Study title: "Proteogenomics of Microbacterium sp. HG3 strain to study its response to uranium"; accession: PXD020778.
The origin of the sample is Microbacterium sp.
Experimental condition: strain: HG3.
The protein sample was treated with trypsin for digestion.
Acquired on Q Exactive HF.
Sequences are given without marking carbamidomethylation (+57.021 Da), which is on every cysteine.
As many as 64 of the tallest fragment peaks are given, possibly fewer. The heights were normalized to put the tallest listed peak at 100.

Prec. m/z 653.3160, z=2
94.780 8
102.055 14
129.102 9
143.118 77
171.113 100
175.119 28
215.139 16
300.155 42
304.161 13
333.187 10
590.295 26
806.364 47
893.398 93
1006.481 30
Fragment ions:
  175.119 y1 +R
  333.187 y3 +SA
  590.295 y6 +AAD
  806.364 y8 +SE
  893.398 y9 +S
  1006.481 y10 +I
  171.113 b2 +GL
  300.155 b3 +E
  143.118 a2
  102.055 immonium E
Matches: {"GLEISSEAADSAR": "99%"}
Modifications: none
Precursor mass error: -2.6 ppm
Bonds covered: 7 of 12
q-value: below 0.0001
Residues the ladder does not order: G1-L2, S6-E7, A8-D10, S11-A12